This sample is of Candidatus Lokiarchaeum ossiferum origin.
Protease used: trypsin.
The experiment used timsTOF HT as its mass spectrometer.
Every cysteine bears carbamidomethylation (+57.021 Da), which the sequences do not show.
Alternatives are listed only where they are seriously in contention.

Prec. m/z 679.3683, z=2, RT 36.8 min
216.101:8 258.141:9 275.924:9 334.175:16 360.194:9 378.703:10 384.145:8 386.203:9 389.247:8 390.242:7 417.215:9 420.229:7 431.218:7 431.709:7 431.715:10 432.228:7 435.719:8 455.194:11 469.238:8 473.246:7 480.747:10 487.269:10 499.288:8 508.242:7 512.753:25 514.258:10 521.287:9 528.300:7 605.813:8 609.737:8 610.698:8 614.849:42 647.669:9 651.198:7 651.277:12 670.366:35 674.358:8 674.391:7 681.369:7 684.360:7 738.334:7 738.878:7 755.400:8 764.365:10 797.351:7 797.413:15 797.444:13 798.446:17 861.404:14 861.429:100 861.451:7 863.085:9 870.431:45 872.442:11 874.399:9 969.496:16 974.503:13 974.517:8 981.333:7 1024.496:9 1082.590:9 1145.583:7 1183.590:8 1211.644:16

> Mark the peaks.
* 389.247 = y3 +IEK
* 487.269 = y9(2+)
* 614.849 = y11(2+) +RV
* 514.258 = b4
* 684.360 = b6 +GL
* 755.400 = b7 +A
* 870.431 = b8 +D
* 435.719 = b8(2+)
* 969.496 = b9 +V
* 1082.590 = b10 +I
* 1211.644 = b11 +E
* 258.141 = y2-18
* 334.175 = b6-17(2+)
* 670.366 = prec-18(2+)

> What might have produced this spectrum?
ERVEGLADVIEK, probability 0.99

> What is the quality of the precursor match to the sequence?
The deviation from the calculated m/z of 679.3697 is -2.1 ppm.

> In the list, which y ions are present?
y3, y9 and y11.

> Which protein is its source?
Uncharacterized protein (NEF87_002201, A0ABY6HTN5), residues 19 to 30.